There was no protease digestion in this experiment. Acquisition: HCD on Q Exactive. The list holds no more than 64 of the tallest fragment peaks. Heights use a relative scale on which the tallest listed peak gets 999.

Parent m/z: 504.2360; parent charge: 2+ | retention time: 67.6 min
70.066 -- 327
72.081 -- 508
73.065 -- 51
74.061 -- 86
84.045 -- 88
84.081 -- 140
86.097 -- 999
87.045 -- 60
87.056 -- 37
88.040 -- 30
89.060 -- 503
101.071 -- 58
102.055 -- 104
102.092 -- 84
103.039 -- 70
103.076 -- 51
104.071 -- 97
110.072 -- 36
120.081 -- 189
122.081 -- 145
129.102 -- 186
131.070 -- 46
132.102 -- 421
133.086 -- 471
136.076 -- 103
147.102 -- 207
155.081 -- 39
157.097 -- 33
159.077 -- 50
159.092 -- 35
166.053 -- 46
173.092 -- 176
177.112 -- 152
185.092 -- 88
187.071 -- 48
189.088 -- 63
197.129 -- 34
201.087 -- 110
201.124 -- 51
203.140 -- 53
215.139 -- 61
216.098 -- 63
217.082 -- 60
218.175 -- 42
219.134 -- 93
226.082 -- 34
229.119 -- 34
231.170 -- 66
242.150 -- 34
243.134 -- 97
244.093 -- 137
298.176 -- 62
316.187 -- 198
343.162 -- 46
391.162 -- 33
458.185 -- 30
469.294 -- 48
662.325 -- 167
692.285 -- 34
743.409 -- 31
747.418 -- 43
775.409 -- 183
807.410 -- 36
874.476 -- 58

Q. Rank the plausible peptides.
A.
#1 NEVDYAPSL, 99%

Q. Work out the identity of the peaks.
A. imm P = 70.066; imm V = 72.081; imm E-H2O = 84.045; imm L/I = 86.097; a1 = 87.056; imm D = 88.040; imm E = 102.055; y1 = 132.102; imm Y = 136.076; int PS-CO = 157.097; int PS = 185.092; y2-H2O = 201.124; a2 = 216.098; y2 = 219.134; b2-H2O = 226.082; int EV = 229.119; b2 = 244.093; y3-H2O = 298.176; y3 = 316.187; b3 = 343.162; b4 = 458.185; b6 = 692.285

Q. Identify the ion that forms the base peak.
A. mz=86.097; ion=imm L/I; description=the immonium ion of leucine or isoleucine

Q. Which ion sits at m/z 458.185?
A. The ion at m/z 458.185 is b4, corresponding to the first 4 residues (NEVD), charge 1+.

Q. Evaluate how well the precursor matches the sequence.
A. The calculated m/z comes out at 504.2376, for an error of -3.3 ppm.

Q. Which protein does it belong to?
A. CDAN1-interacting nuclease 1 (CDIN1, Q9Y2V0), residues 90 to 98.